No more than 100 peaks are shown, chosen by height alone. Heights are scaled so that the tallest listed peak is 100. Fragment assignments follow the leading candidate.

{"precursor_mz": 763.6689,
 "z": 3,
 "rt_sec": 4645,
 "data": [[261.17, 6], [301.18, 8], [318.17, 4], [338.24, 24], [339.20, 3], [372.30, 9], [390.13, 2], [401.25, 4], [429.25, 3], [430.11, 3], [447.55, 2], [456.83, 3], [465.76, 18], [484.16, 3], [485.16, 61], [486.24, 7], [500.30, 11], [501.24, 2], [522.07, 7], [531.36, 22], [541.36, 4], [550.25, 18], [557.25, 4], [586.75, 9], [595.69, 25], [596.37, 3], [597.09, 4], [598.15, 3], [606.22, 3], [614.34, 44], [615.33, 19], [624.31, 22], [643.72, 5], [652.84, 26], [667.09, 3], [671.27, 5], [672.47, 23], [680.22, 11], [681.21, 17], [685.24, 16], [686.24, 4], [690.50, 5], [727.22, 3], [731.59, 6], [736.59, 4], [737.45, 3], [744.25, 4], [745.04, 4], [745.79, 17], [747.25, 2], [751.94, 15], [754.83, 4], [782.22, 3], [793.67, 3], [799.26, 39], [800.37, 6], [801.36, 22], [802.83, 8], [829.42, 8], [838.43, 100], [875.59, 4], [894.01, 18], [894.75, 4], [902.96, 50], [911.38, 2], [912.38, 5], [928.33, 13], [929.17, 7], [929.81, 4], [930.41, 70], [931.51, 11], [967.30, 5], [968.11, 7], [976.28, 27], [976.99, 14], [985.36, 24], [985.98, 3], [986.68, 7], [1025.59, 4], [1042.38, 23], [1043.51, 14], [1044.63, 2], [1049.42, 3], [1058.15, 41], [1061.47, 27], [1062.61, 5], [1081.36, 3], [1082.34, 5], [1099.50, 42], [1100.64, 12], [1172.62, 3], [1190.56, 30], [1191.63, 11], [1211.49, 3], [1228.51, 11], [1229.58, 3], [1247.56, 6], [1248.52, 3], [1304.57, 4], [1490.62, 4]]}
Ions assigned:
* 338.24 = y(2)+
* 485.16 = y(3)+
* 614.34 = y(4)+
* 685.24 = y(5)+
* 799.26 = y(6)+
* 928.33 = y(7)+
* 985.36 = y(8)+
* 1042.38 = y(9)+
* 1099.50 = y(10)+
* 550.25 = y(10)++
* 1228.51 = y(11)+
* 680.22 = y(12)++
* 745.04 = y(13)++
* 301.18 = b(1)+
* 372.30 = b(2)+
* 429.25 = b(3)+
* 500.30 = b(4)+
* 557.25 = b(5)+
* 801.36 = b(7)+
* 930.41 = b(8)+
* 465.76 = b(8)++
* 1061.47 = b(9)+
* 531.36 = b(9)++
* 1190.56 = b(10)+
* 595.69 = b(10)++
* 1247.56 = b(11)+
* 624.31 = b(11)++
* 1304.57 = b(12)+
* 652.84 = b(12)++
* 681.21 = b(13)++
* 1490.62 = b(14)+
* 745.79 = b(14)++
* 802.83 = b(15)++
* 838.43 = b(16)++
* 902.96 = b(17)++
* 976.28 = b(18)++
* 1058.15 = b(19)++
* 911.38 = y(7)-NH3+
* 912.38 = b(8)-H2O+
* 586.75 = b(10)-H2O++
* 894.01 = b(17)-H2O++
* 672.47 = b(6)+ or b(13)-H2O++
* 486.24 = y(3)+ M+1
* 501.24 = b(4)+ M+1
* 615.33 = y(4)+ M+1
* 686.24 = y(5)+ M+1
* 800.37 = y(6)+ M+1
* 929.17 = y(7)+ M+1
* 931.51 = b(8)+ M+1
* 1043.51 = y(9)+ M+1
* 1062.61 = b(9)+ M+1
* 1100.64 = y(10)+ M+1
* 1191.63 = b(10)+ M+1
* 1248.52 = b(11)+ M+1
Peptide call: (+229.16)-AAGAGDEEMEGGGENAEFYR, confident
Elemental formula: C92[13C]4H142N25[15N]O37S; Monoisotopic mass: 2287.9854 Da; Precursor error: -0.3 ppm; Explained intensity: 84%; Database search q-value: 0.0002; Source protein: Syntaxin 1A (PAPYR_5039, A0ABQ8UKN6); Taxon: Paratrimastix pyriformis; Neutral mass: 2287.985 Da; Order taken from the database: D6-E7

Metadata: Organism of origin: Paratrimastix pyriformis. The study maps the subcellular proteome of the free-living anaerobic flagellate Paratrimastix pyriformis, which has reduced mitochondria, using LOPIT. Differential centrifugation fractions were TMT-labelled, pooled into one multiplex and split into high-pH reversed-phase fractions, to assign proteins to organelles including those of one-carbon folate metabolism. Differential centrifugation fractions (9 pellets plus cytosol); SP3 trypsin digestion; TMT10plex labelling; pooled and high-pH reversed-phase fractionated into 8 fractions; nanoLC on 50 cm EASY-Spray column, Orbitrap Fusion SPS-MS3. Sample conditions: material: cells; tmt channels: differential centrifugation subcellular fractions (LOPIT). Digestion was done with trypsin. Mass spectrometer Orbitrap Fusion, fragmentation CID. Fragment tolerance: 0.5 m/z.